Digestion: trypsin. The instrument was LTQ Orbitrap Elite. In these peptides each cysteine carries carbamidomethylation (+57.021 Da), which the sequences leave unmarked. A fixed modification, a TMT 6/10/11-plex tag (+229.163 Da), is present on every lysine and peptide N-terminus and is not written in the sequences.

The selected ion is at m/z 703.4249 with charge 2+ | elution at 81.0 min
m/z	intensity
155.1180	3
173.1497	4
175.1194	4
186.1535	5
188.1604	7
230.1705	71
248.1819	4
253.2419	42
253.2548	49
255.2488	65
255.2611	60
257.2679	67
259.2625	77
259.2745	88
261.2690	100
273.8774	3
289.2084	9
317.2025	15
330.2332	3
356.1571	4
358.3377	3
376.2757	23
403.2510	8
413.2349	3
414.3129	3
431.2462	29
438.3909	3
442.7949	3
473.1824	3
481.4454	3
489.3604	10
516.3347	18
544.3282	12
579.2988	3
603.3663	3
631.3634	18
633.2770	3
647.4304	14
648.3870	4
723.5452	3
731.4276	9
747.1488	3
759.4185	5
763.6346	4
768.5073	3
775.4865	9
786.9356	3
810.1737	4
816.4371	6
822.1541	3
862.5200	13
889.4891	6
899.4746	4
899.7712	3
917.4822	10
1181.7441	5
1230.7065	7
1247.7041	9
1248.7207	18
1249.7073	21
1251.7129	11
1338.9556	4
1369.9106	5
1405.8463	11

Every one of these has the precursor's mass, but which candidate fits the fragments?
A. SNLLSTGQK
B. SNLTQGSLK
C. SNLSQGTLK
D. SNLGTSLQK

C, i.e. SNLSQGTLK. For the b and y ions, the match counts are 5 for A, 7 for B, 12 for C and 6 for D.

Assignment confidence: 0.99
Ion assignments: 376.2757 (y1), 489.3604 (y2), 647.4304 (y4), 775.4865 (y5), 862.5200 (y6), 317.2025 (b1), 431.2462 (b2), 544.3282 (b3), 631.3634 (b4), 759.4185 (b5), 816.4371 (b6), 917.4822 (b7), 413.2349 (b2-H2O), 899.4746 (b7-H2O), 289.2084 (a1), 403.2510 (a2), 516.3347 (a3), 603.3663 (a4), 731.4276 (a5), 889.4891 (a7), 1405.8463 (p), 230.1705 (cleaved tag)